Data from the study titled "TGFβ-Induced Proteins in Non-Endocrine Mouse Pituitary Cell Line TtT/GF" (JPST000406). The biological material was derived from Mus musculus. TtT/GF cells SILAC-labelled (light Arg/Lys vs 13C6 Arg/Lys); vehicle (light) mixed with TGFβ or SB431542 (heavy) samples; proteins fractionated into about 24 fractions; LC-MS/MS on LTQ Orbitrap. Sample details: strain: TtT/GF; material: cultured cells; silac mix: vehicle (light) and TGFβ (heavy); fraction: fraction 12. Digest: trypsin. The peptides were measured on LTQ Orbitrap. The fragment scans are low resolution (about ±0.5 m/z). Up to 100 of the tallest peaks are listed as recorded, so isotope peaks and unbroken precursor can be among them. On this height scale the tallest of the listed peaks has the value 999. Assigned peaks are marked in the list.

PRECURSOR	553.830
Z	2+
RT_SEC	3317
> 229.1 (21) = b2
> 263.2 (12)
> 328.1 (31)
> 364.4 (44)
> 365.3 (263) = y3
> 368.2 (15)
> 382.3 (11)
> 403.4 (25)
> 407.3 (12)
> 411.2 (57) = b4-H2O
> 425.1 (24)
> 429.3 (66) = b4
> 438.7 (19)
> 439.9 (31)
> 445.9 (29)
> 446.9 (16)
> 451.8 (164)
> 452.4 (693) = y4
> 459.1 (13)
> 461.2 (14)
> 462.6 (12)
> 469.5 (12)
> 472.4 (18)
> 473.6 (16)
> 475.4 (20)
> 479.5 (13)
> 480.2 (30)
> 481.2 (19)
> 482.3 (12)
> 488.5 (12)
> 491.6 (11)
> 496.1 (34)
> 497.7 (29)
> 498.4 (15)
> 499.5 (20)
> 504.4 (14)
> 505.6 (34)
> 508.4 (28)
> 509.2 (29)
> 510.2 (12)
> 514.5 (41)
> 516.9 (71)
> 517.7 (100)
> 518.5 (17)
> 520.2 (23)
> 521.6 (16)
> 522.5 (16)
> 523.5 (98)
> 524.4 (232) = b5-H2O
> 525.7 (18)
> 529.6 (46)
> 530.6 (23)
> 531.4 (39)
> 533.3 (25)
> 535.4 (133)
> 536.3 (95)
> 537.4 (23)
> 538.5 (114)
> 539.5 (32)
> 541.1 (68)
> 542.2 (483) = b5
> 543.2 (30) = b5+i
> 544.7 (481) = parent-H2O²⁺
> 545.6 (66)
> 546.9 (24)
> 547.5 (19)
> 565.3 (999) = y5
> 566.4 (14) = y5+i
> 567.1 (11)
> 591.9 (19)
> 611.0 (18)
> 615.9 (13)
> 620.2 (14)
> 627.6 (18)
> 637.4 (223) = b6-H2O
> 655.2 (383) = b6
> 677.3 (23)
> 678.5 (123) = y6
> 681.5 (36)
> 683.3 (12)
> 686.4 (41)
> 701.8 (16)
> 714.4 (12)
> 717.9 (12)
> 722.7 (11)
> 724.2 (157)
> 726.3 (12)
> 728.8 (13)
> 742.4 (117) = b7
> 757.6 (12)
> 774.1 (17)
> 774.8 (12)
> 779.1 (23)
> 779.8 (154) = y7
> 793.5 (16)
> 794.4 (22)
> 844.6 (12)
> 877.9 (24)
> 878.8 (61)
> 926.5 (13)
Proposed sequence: LDVTILSPSR(+6.02) (99%)
Modifications: a heavy SILAC label on R10
Formula: C42[13C]6H85N13O16
Calculated monoisotopic mass: 1105.6439 Da
Cleavages seen: 6 of 9
Source protein: Filamin-B (Flnb, Q80X90)
Species: Mus musculus
Neutral mass: 1105.645 Da